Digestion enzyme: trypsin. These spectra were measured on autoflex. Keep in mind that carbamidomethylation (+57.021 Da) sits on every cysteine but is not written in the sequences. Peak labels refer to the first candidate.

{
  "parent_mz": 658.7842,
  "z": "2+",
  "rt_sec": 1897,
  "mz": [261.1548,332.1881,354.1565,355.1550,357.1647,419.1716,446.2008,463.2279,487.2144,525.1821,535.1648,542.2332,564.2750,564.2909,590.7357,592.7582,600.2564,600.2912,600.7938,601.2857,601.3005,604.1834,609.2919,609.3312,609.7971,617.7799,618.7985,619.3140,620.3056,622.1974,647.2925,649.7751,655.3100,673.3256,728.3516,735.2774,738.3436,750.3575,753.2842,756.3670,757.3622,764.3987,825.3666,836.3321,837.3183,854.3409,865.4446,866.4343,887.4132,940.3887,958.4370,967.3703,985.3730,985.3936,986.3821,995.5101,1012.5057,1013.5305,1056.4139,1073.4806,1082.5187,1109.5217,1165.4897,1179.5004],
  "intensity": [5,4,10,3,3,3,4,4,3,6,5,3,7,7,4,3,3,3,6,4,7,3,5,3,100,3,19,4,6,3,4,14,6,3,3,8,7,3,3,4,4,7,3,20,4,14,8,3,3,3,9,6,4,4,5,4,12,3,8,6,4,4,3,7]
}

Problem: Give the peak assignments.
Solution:
y2	261.1548
y3	332.1881
y4	463.2279
y5	564.2750
y7	764.3987
y8	865.4446
y9	1012.5057
y10	1179.5004
b6	753.2842
b7	854.3409
b8	985.3936
b9	1056.4139
y4-NH3	446.2008
b3-H3PO4	354.1565
b4-H2O	535.1648
b5-H3PO4	542.2332
b5-H2O	622.1974
b6-H3PO4	655.3100
b6-H2O	735.2774
b7-H3PO4	756.3670
b7-H2O	836.3321
b8-H3PO4	887.4132
b8-H2O	967.3703
b9-H3PO4	958.4370
precursor-H3PO4^2	609.7971
precursor-H2O^2	649.7751

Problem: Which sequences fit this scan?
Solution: HS[Phospho]FTSLTMANK 0.99

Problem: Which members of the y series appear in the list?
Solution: y2, y3, y4, y5, y7, y8, y9 and y10.

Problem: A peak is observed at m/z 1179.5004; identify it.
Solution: The ion y10 gives the peak at m/z 1179.5004; it corresponds to the last 10 residues (SFTSLTMANK), charge 1+.

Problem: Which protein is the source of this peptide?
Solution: E3 ubiquitin-protein ligase SH3RF1 (SH3RF1, Q7Z6J0), residues 303 to 313.

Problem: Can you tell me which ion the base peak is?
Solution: The peak at m/z 609.7971 is the ion precursor-H3PO4^2, which here means the whole peptide after loss of phosphoric acid.